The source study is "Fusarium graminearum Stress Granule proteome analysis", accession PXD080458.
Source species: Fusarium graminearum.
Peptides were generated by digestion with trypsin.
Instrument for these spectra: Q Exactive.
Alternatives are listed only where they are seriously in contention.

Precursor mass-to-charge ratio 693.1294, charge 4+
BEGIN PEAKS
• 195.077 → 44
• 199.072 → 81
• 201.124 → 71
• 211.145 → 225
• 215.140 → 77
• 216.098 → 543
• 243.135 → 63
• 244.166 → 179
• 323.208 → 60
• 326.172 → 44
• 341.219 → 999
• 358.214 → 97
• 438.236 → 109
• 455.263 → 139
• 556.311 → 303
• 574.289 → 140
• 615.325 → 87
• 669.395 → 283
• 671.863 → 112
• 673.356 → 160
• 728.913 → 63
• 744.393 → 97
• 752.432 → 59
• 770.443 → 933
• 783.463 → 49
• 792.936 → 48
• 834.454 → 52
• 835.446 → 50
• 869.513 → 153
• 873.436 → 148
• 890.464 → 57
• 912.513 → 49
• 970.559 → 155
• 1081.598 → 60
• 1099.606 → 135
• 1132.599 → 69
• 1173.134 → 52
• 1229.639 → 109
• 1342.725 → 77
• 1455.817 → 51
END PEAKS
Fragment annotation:
199.072 b2-NH3
201.124 int TV
211.145 int PI
215.140 int TL
216.098 b2
243.135 int EL
244.166 y2
323.208 y3-H2O
341.219 y3
358.214 int PIF
438.236 y4-NH3
455.263 y4
556.311 y5
574.289 int PIFSE
669.395 y6
673.356 int PIFSEV
752.432 y7-H2O
770.443 y7
869.513 y8
970.559 y9
1081.598 y10-H2O
1099.606 y10
Sequence: SQPIFSEVAEKVELLETVTLTNPPK
Match probability: 0.90
Next best: nothing close
Mods: none | Elemental formula: C125H205N29O41 | Mass error: +1.3 ppm | Share of listed intensity explained: 80% | Backbone bonds with an ion: 10 of 24 | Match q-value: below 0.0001 | Taxon: Gibberella zeae | Observed mass: 2768.488 Da | Order not shown by the fragments: S1-Q2, P3-L15, P24-K25